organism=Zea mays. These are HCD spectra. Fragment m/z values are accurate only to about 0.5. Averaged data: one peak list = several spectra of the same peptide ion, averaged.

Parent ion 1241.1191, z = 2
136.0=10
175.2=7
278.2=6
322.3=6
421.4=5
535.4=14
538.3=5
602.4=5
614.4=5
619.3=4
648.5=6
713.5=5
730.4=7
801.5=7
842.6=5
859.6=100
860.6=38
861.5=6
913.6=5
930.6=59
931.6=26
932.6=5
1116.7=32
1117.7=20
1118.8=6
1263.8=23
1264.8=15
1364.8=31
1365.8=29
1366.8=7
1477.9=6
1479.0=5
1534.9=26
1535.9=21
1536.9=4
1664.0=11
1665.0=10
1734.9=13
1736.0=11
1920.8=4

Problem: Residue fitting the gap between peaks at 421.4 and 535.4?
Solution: The gap comes to 114.0. The residue that fits is asparagine (N), residue mass 114.0.

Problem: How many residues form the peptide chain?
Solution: 22 amino acid residues.

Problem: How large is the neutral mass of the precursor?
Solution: Result 2480.224 Da; calc: (m/z − 1.00728) × 2.

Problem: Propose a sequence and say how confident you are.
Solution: AVYNNGQAEGLTFWAPNINVFR
Chance of being right: 99%

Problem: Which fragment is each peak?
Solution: 175.2 = y1; 322.3 = y2; 421.4 = y3; 535.4 = y4; 602.4 = b6-NH3; 619.3 = b6; 648.5 = y5; 730.4 = b7-NH3; 801.5 = b8-NH3; 842.6 = y7-NH3; 859.6 = y7; 860.6 = y7 13C; 913.6 = y8-NH3; 930.6 = y8; 931.6 = y8 13C; 1116.7 = y9; 1263.8 = y10; 1264.8 = y10 13C; 1364.8 = y11; 1365.8 = b13; 1366.8 = b13 13C; 1477.9 = y12; 1479.0 = y12 13C; 1534.9 = y13; 1535.9 = y13 13C; 1664.0 = y14; 1665.0 = y14 13C; 1734.9 = y15; 1736.0 = y15 13C

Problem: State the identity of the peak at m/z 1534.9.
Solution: The peak at m/z 1534.9 is y13: the last 13 residues (GLTFWAPNINVFR), charge 1+.

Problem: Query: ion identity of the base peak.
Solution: The ion y7 gives the peak at m/z 859.6; it corresponds to the last 7 residues (PNINVFR), charge 1+.